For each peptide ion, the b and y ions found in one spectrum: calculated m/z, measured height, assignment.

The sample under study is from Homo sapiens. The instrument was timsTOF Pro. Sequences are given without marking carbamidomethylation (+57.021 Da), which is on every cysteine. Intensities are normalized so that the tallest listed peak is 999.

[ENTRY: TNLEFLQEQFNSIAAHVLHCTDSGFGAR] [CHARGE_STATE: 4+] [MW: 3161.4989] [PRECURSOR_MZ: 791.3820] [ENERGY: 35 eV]
# mz	Relative intensity	Ion
216.098	677	b2
329.182	550	b3
458.225	635	b4
485.706	457	y9 2+
507.267	542	y5
554.235	999	y10 2+
594.299	457	y6
605.293	356	b5
610.777	449	y11 2+
660.312	677	y12 2+
709.326	220	y7
718.377	779	b6
728.841	508	y13 2+
764.360	737	y14 2+
799.878	457	y15 2+
810.374	542	y8
846.436	423	b7
856.420	500	y16 2+
899.936	203	y17 2+
956.958	491	y18 2+
970.405	381	y9
975.478	398	b8
1030.492	584	y19 2+
1094.521	719	y20 2+
1103.537	330	b9
1107.464	195	y10
1159.043	508	y21 2+
1220.548	423	y11
1223.072	457	y22 2+
1319.616	229	y12
1456.675	288	y13
$$$$

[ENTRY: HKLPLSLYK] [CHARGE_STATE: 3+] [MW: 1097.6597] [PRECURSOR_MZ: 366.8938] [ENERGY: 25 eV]
# mz	Relative intensity	Ion
238.653	999	b4 2+
266.161	557	b2
310.176	760	y2
379.245	486	b3
423.260	619	y3
510.292	416	y4
623.376	521	y5
$$$$

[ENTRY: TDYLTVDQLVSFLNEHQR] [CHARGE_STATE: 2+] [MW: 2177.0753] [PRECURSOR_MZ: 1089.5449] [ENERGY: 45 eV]
# mz	Relative intensity	Ion
380.145	638	b3
440.236	325	y3
493.229	156	b4
569.279	999	y4
594.277	445	b5
683.322	253	y5
796.406	759	y6
808.372	602	b7
943.474	265	y7
1030.506	590	y8
1049.515	132	b9
1129.575	590	y9
1148.583	602	b10
1242.659	518	y10
1485.745	289	y12
$$$$

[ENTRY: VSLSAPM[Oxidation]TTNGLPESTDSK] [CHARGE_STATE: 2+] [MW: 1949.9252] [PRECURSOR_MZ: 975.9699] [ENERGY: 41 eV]
# mz	Relative intensity	Ion
234.145	358	y2
300.192	663	b3
349.172	410	y3
387.224	261	b4
450.219	679	y4
458.261	231	b5
537.251	395	y5
555.314	708	b6
666.294	529	y6
702.349	75	b7
763.347	999	y7
803.397	447	b8
876.431	261	y8
933.452	410	y9
1018.487	194	b10
1047.495	179	y10
1148.543	157	y11
1188.593	365	b12
1249.591	194	y12
1493.679	343	y14
$$$$

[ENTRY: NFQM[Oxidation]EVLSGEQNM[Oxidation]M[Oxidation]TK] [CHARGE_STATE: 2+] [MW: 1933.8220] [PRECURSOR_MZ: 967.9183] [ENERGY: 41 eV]
# mz	Relative intensity	Ion
262.119	448	b2
390.177	620	b3
395.196	930	y3
537.213	471	b4
542.231	448	y4
656.274	907	y5
666.255	999	b5
765.324	368	b6
784.333	505	y6
878.408	368	b7
913.375	746	y7
970.397	609	y8
1022.461	746	b9
1057.429	655	y9
1151.504	264	b10
1170.513	539	y10
1279.562	310	b11
1398.624	276	y12
$$$$

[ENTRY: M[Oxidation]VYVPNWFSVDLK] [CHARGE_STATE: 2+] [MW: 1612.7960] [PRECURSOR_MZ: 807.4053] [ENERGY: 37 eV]
# mz	Relative intensity	Ion
247.111	328	b2
375.224	135	y3
410.174	957	b3
474.292	93	y4
509.243	366	b4
561.324	214	y5
606.296	189	b5
708.393	100	y6
720.339	212	b6
894.472	219	y7
906.418	217	b7
1008.515	112	y8
1105.568	999	y9
1204.636	75	y10
1367.699	154	y11
1466.768	26	y12
$$$$

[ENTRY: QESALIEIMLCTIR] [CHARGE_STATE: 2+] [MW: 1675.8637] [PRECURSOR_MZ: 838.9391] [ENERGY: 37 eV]
# mz	Relative intensity	Ion
345.140	999	b3
416.178	641	b4
529.262	515	b5
549.281	536	y4
642.346	515	b6
662.365	494	y5
771.388	568	b7
793.406	620	y6
906.490	484	y7
1035.533	116	y8
1148.617	116	y9
1261.701	252	y10
1332.738	526	y11
$$$$